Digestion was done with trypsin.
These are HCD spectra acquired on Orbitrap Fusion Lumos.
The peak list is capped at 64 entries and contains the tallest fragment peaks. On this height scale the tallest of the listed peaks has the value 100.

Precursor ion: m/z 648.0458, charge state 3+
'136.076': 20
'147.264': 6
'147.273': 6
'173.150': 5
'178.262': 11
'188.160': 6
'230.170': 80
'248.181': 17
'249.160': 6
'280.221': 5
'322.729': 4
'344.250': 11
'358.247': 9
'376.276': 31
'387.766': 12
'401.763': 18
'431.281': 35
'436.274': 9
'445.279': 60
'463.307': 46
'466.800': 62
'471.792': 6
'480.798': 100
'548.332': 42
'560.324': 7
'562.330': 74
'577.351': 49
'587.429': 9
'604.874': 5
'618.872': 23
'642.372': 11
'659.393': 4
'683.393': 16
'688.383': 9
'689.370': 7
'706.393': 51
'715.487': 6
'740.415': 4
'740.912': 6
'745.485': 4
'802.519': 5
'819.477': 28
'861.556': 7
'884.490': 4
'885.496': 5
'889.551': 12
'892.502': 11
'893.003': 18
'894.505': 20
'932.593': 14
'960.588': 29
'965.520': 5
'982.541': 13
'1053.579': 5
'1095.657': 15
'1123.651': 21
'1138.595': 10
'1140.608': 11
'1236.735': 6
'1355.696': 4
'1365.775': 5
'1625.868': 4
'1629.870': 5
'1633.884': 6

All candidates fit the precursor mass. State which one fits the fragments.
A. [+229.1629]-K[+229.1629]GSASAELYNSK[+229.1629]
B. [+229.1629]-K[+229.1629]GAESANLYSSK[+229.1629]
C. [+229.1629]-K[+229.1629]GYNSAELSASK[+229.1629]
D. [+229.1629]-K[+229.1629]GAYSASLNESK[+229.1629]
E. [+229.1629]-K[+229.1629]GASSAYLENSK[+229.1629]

(E)
Matching the b and y ions to the spectrum gives 18 for A, 8 for B, 6 for C, 14 for D and 26 for E.

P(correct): 0.99
Peak identities:
* 136.076 = immonium Y
* 230.170 = cleaved tag
* 322.729 = b2²⁺
* 358.247 = b3²⁺
* 376.276 = y1
* 401.763 = b4²⁺
* 436.274 = b5-H2O²⁺
* 445.279 = b5²⁺
* 463.307 = y2
* 471.792 = b6-H2O²⁺
* 480.798 = b6²⁺
* 560.324 = y3-NH3
* 562.330 = b7²⁺
* 577.351 = y3
* 587.429 = b1
* 618.872 = b8²⁺
* 642.372 = prec-NH3³⁺
* 683.393 = b9²⁺
* 688.383 = y4-H2O
* 689.370 = y4-NH3
* 706.393 = y4
* 715.487 = b3
* 740.415 = b10²⁺
* 740.912 = b10²⁺ M+1
* 802.519 = b4
* 819.477 = y5
* 861.556 = a5
* 889.551 = b5
* 932.593 = a6
* 960.588 = b6
* 965.520 = y6-NH3
* 982.541 = y6
* 1053.579 = y7
* 1095.657 = a7
* 1123.651 = b7
* 1140.608 = y8
* 1236.735 = b8
* 1355.696 = y11
* 1365.775 = b9